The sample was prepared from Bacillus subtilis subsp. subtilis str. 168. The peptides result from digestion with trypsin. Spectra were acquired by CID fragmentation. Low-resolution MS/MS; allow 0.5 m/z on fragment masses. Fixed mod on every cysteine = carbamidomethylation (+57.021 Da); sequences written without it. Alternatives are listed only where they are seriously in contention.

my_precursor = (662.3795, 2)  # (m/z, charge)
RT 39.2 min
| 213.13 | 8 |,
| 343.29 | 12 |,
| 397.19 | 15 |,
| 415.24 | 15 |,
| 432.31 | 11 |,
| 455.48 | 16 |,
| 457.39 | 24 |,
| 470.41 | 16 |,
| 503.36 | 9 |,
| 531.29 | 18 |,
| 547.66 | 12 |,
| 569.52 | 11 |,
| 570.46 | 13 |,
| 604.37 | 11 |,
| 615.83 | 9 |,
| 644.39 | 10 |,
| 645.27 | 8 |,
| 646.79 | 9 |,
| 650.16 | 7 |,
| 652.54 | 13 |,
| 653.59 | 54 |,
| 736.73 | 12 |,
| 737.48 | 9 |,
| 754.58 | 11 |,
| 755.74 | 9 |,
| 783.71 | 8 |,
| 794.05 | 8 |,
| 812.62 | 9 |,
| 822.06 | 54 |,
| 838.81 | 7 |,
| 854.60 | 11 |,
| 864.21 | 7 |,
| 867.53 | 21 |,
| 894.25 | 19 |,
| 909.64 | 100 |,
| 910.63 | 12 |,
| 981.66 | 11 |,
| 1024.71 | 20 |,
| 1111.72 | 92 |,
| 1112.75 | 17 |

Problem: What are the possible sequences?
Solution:
1) VLSDPELLNPVK: 99%

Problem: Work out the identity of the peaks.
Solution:
* 213.13 = b2
* 343.29 = y3
* 415.24 = b4
* 455.48 = y8++
* 457.39 = y4
* 570.46 = y5
* 653.59 = precursor-H2O++
* 754.58 = b7
* 812.62 = y7
* 867.53 = b8
* 909.64 = y8
* 910.63 = y8 isotope
* 981.66 = b9
* 1024.71 = y9
* 1111.72 = y10
* 1112.75 = y10 isotope

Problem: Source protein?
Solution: Phosphoenolpyruvate-protein phosphotransferase (ptsI, P08838), residues 79 to 90.

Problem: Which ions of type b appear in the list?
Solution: b2, b4, b7, b8 and b9.

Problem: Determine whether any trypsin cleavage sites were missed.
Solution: Missed cleavages: none.